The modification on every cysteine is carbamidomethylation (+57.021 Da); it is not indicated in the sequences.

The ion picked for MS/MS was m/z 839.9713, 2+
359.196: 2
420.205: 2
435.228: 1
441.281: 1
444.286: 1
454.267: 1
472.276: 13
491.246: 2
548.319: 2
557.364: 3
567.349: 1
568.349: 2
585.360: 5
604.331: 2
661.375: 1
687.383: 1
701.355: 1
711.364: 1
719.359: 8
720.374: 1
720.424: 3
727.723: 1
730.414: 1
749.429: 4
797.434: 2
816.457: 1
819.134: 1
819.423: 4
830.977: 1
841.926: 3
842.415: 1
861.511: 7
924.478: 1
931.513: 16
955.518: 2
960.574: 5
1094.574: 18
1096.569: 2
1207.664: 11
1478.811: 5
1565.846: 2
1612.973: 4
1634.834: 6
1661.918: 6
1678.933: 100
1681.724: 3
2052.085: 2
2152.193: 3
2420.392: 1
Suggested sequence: LSGK[hydroxyisobutyryl]LYLVDLAGSEK
Match confidence: 0.90
Error: +5.4 ppm
Explained intensity: 77%
Order not shown by the fragments: G3-K4, G12-K15
Labelled peaks: y4 420.205; y5 491.246; y6 604.331; y7 719.359; y9 931.513; y10 1094.574; y11 1207.664; y13 1478.811; y14 1565.846; b4 472.276; b5 585.360; b7 861.511; b8 960.574; y7-H2O 701.355; b4-H2O 454.267; b5-H2O 567.349; b6-H2O 730.414; a5 557.364; prec 1678.933; internal-SGK[hydroxyisobutyryl] 359.196

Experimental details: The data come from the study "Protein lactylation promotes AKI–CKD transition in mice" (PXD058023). Taxon: Mus musculus. Sample conditions: material: kidney. Proteins were proteolysed with trypsin. Instrument for these spectra: timsTOF Pro. Fragments with a clear isotope pattern were recalculated as singly charged ions.